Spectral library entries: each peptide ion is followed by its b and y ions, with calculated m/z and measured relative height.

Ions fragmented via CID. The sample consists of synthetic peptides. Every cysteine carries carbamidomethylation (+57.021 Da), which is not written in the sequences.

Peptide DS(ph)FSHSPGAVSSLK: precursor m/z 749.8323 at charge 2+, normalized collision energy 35
347.23,0.020 = y3+
419.64,0.020 = b7++
430.10,0.020 = b3+
434.26,0.110 = y4+
483.67,0.010 = b9++
491.77,0.070 = y10++
517.13,0.010 = b4+
533.33,0.090 = y5+
535.29,0.190 = y11++
576.72,0.010 = b11++
604.37,0.050 = y6+
608.82,0.200 = y12++
620.24,0.030 = b12++
654.19,0.060 = b5+
661.39,0.050 = y7+
676.78,0.020 = b13++
692.32,1.000 = y13++
741.22,0.320 = b6+
758.44,0.360 = y8+
845.47,0.250 = y9+
895.30,0.010 = b8+
966.34,0.020 = b9+
982.53,0.070 = y10+
1065.40,0.030 = b10+
1069.56,0.050 = y11+
1352.55,0.030 = b13+

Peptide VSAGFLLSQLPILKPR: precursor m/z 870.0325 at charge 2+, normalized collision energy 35
272.17,0.090 = y2+
400.27,0.130 = y3+
462.23,0.020 = b5+
513.35,0.100 = y4+
526.33,0.020 = y9++
575.32,0.050 = b6+
582.88,0.020 = y10++
626.43,0.040 = y5+
639.42,0.070 = y11++
688.40,0.070 = b7+
712.95,0.060 = y12++
723.49,1.000 = y6+
734.45,0.010 = b14++
741.46,0.070 = y13++
775.43,0.020 = b8+
776.98,0.220 = y14++
820.50,0.100 = y15++
836.57,0.390 = y7+
903.49,0.070 = b9+
964.63,0.290 = y8+
1016.58,0.190 = b10+
1051.66,0.910 = y9+
1113.63,0.010 = b11+
1164.75,0.490 = y10+
1226.71,0.030 = b12+
1277.83,0.190 = y11+
1339.80,0.050 = b13+
1424.90,0.020 = y12+
1467.89,0.020 = b14+
1481.92,0.010 = y13+

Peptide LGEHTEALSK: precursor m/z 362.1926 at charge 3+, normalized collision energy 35
171.11,0.030 = b2+
234.14,0.010 = y2+
324.68,0.030 = y6++
334.16,0.020 = b6++
347.23,0.030 = y3+
393.21,0.030 = y7++
418.27,0.040 = y4+
437.21,0.020 = b4+
457.73,0.110 = y8++
469.73,0.010 = b9++
486.24,1.000 = y9++
547.31,0.010 = y5+
648.36,0.020 = y6+

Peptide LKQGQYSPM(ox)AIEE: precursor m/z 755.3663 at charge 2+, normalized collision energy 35
242.19,0.060 = b2+
277.10,0.090 = y2+
370.24,0.030 = b3+
390.19,0.040 = y3+
403.21,0.030 = b7++
427.27,0.030 = b4+
461.22,0.040 = y4+
525.26,0.020 = b9++
555.32,0.170 = b5+
560.78,0.090 = b10++
608.26,0.220 = y5+
617.32,0.330 = b11++
681.84,1.000 = b12++
698.82,0.040 = y12++
705.31,0.620 = y6+
718.39,0.450 = b6+
792.34,0.330 = y7+
805.42,0.480 = b7+
902.47,0.030 = b8+
955.41,0.130 = y8+
1049.51,0.140 = b9+
1083.47,0.030 = y9+
1120.55,0.220 = b10+
1140.49,0.040 = y10+
1233.63,0.720 = b11+
1268.55,0.250 = y11+
1362.67,0.040 = b12+

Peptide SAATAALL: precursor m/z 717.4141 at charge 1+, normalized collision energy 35
387.26,0.010 = y4+
402.20,0.040 = b5+
473.24,0.252 = b6+
488.31,0.040 = y5+
559.34,0.030 = y6+
586.32,1.000 = b7+

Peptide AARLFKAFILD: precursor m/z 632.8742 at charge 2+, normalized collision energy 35
247.13,0.117 = y2+
299.18,0.133 = b3+
344.22,0.033 = b6++
360.21,0.050 = y3+
379.74,0.050 = b7++
412.27,0.100 = b4+
427.24,0.017 = y7++
453.27,0.183 = b8++
507.28,0.033 = y4+
509.81,1.000 = b9++
559.34,0.917 = b5+
561.84,0.033 = y9++
566.36,0.617 = b10++
578.32,0.050 = y5+
597.36,0.083 = y10++
687.43,0.600 = b6+
706.41,0.050 = y6+
758.47,0.283 = b7+
853.48,0.050 = y7+
905.54,0.350 = b8+
966.57,0.033 = y8+
1018.62,0.267 = b9+

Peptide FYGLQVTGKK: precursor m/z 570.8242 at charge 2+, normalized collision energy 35
311.14,0.150 = b2+
330.71,0.030 = y6++
332.23,0.040 = y3+
368.16,0.180 = b3+
415.76,0.260 = y8++
433.28,0.120 = y4+
481.24,0.050 = b4+
497.77,0.290 = b9++
532.35,0.140 = y5+
609.30,0.020 = b5+
660.40,0.270 = y6+
708.37,0.040 = b6+
773.49,0.080 = y7+
809.42,0.040 = b7+
830.51,1.000 = y8+
866.44,0.020 = b8+
993.57,0.050 = y9+
994.54,0.090 = b9+

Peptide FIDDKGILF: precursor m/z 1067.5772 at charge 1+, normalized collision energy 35
376.19,0.010 = b3+
491.21,0.080 = b4+
577.37,0.070 = y5+
619.31,0.130 = b5+
676.33,0.160 = b6+
692.40,0.080 = y6+
789.41,0.760 = b7+
807.42,0.060 = y7+
902.50,1.000 = b8+
920.51,0.030 = y8+

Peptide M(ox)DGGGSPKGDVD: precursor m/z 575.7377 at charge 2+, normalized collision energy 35
233.11,0.120 = y2+
263.07,0.070 = b2+
320.09,0.050 = b3+
359.17,0.020 = y7++
377.11,0.050 = b4+
402.17,0.020 = b9++
405.16,0.050 = y4+
416.20,0.070 = y9++
434.13,0.130 = b5+
444.71,0.040 = y10++
459.68,0.270 = b10++
502.22,0.060 = y11++
509.22,1.000 = b11++
521.17,0.120 = b6+
533.26,0.070 = y5+
630.31,0.570 = y6+
717.34,0.220 = y7+
746.31,0.070 = b8+
774.36,0.120 = y8+
803.34,0.040 = b9+
831.38,0.300 = y9+
888.41,0.160 = y10+
918.36,0.230 = b10+
1003.43,0.110 = y11+
1017.43,0.020 = b11+

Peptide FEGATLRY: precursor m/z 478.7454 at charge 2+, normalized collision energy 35
182.08,0.050 = y1+
277.12,0.460 = b2+
334.14,0.060 = b3+
338.18,0.050 = y2+
388.21,0.100 = b7++
405.18,0.090 = b4+
451.27,0.090 = y3+
506.22,0.020 = b5+
552.31,0.210 = y4+
623.35,0.050 = y5+
680.37,1.000 = y6+
775.41,0.080 = b7+
809.42,0.040 = y7+

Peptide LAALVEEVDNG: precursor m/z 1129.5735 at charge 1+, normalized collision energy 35
369.25,0.020 = b4+
468.32,0.060 = b5+
597.36,0.060 = b6+
662.26,0.100 = y6+
726.40,0.280 = b7+
761.33,0.030 = y7+
825.47,0.690 = b8+
874.42,0.020 = y8+
940.50,0.380 = b9+
945.45,0.050 = y9+
1016.49,0.010 = y10+
1054.54,1.000 = b10+